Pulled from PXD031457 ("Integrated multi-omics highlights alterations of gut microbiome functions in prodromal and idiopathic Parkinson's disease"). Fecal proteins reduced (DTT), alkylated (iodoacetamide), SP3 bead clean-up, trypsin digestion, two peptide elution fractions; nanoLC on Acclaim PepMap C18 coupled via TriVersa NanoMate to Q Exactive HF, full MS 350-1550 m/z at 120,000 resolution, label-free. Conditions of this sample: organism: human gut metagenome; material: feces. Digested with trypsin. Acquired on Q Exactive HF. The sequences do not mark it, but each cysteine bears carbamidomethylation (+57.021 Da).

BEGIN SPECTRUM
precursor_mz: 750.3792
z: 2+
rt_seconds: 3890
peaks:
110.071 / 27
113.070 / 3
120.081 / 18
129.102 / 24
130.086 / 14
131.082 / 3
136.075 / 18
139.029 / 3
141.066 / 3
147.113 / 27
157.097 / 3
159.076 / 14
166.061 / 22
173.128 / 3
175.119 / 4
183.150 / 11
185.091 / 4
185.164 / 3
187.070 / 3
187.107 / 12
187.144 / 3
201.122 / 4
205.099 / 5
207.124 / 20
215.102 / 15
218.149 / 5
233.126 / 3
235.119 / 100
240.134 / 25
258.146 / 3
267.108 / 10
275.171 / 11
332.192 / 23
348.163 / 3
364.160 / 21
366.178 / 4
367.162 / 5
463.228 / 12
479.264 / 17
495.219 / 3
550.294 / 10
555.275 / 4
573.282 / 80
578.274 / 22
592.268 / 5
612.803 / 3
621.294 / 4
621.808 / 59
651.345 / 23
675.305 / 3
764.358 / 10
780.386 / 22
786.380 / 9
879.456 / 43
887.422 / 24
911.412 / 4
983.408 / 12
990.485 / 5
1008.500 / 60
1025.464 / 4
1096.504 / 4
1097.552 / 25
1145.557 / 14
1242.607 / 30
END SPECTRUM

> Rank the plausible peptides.
GTVPHEVETAFGGAK (99%)

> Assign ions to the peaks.
y(1) +K: 147.113
y(2) +A: 218.149
y(3) +G: 275.171
y(4) +G: 332.192
y(5) +F: 479.264
y(6) +A: 550.294
y(7) +T: 651.345
y(8) +E: 780.386
y(9) +V: 879.456
y(10) +E: 1008.500
y(11) +H: 1145.557
y(11)²⁺: 573.282
y(12) +P: 1242.607
y(12)²⁺: 621.808
b(2) +GT: 159.076
b(3) +V: 258.146
b(6) +PHE: 621.294
y(1)-H2O: 129.102
y(1)-NH3: 130.086
y(2)-NH3: 201.122
y(10)-H2O: 990.485
y(12)-H2O²⁺: 612.803
b(2)-H2O: 141.066
b(3)-H2O: 240.134
a(2): 131.082
internal FG: 205.099
internal PH-CO: 207.124
internal PH: 235.119
internal HE: 267.108
internal HEV-H2O: 348.163
internal PHE: 364.160
internal HEV: 366.178
internal VPHE: 463.228
internal HEVE: 495.219
internal PHEVE: 592.268
H immonium: 110.071
F immonium: 120.081

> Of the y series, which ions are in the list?
y1, y2, y3, y4, y5, y6, y7, y8, y9, y10, y11 and y12.

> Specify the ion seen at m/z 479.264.
At m/z 479.264 the ion is y(5), which denotes the last 5 residues (FGGAK), charge 1+.

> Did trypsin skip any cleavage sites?
There are none.